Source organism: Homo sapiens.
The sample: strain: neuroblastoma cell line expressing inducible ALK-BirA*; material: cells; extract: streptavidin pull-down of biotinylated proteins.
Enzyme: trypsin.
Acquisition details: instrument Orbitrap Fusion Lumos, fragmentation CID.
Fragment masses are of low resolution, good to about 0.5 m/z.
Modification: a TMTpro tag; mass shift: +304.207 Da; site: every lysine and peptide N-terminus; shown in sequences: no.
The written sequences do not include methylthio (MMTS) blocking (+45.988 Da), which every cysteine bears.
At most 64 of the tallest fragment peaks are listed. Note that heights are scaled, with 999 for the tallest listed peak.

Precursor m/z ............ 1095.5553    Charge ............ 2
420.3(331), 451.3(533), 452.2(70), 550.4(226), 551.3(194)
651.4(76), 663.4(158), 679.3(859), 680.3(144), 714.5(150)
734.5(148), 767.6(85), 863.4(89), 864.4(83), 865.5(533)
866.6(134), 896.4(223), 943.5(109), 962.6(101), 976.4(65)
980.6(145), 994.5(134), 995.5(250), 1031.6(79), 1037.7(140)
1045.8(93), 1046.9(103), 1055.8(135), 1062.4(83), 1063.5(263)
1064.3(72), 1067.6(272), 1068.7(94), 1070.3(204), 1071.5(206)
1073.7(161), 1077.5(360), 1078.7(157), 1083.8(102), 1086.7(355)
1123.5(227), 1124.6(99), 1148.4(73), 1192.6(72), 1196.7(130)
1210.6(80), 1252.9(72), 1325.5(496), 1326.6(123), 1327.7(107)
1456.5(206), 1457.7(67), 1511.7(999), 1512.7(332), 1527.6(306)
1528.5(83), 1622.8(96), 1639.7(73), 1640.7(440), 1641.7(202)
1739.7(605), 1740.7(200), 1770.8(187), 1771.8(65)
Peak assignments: 451.3 = y1, 550.4 = y2, 663.4 = y3, 734.5 = y4, 865.5 = y5, 980.6 = y6, 1067.6 = y7, 1196.7 = y8, 1327.7 = y9, 1511.7 = y11, 1639.7 = y12, 1770.8 = y13, 420.3 = b1, 679.3 = b3, 863.4 = b5, 994.5 = b6, 1123.5 = b7, 1210.6 = b8, 1325.5 = b9, 1456.5 = b10, 1527.6 = b11, 1640.7 = b12, 1739.7 = b13, 962.6 = y6-H2O, 1622.8 = y12-NH3, 976.4 = b6-H2O, 1192.6 = b8-H2O, 651.4 = a3, 1086.7 = prec-H2O++, 452.2 = y1 isotope, 680.3 = b3 isotope, 866.6 = y5 isotope, 1068.7 = y7 isotope, 1124.6 = b7 isotope, 1326.6 = b9 isotope, 1457.7 = b10 isotope, 1512.7 = y11 isotope, 1528.5 = b11 isotope, 1641.7 = b12 isotope, 1740.7 = b13 isotope, 1771.8 = y13 isotope
Call: DMQPSMESDMALVK - 0.99
Molecular formula: C80[13C]14H158N18[15N]4O30S3; Theoretical neutral mass: 2189.1027 Da; Mass error: -3.1 ppm; Intensity explained: 74%; Protein match: Microtubule-associated protein 4 (MAP4, P27816); Location: 291-304; Taxon: Homo sapiens